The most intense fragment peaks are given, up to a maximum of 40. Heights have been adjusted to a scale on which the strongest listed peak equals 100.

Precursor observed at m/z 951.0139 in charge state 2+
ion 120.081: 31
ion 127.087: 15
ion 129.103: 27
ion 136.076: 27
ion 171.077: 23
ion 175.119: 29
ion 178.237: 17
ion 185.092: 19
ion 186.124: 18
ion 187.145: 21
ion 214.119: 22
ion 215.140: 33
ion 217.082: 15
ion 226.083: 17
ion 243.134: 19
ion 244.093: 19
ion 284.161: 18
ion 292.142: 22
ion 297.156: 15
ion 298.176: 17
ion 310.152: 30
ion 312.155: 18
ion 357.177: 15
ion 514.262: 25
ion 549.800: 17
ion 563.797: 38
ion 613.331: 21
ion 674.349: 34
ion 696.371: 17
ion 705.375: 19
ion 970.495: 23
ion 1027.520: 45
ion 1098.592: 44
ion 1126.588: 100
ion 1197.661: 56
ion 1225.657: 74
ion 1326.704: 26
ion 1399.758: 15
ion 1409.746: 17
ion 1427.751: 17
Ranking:
1) DTLTSRPAQGVVTTLENV, strong, 85%
2) none of these, very weak, 15%
Mods: none
Elemental formula: C80H137N23O30
Calculated mass: 1899.9902 Da
Precursor error: +12.1 ppm
From protein: Fibronectin (FN1, P02751)
Position in protein: 1888-1905
Protein's organism: Homo sapiens
Peptide ends: one end was not made by the enzyme
Order not fixed by the main ion series: D1-T2, L3-R6, P7-Q9, L15-V18
What each peak is: 187.145 -> internal-TL-CO, 214.119 -> y2-H2O, 215.140 -> internal-TL, 217.082 -> b2, 226.083 -> internal-EN-H2O, 243.134 -> internal-LE, 244.093 -> internal-EN, 297.156 -> internal-PAQ, 312.155 -> b3-H2O, 357.177 -> internal-LEN, 514.262 -> b10(2+), 563.797 -> b11(2+), 613.331 -> b12(2+), 674.349 -> b6, 705.375 -> b14-H2O(2+), 970.495 -> b9, 1027.520 -> b10, 1098.592 -> a11, 1126.588 -> b11, 1197.661 -> a12, 1225.657 -> b12, 1326.704 -> b13, 1399.758 -> a14, 1409.746 -> b14-H2O, 1427.751 -> b14

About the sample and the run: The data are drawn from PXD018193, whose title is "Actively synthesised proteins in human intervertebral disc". The specimen is from Homo sapiens. Recorded for this sample: material: nucleus pulposus; treatment: ex vivo explant culture with heavy arginine and lysine in hypoxia (1% oxygen); time: 7 days; medium: arginine- and lysine-free alpha-MEM with 10% dialysed FBS, Arg6 and Lys4. Peptides were generated by digestion with trypsin. Measured on Orbitrap Fusion Lumos (HCD).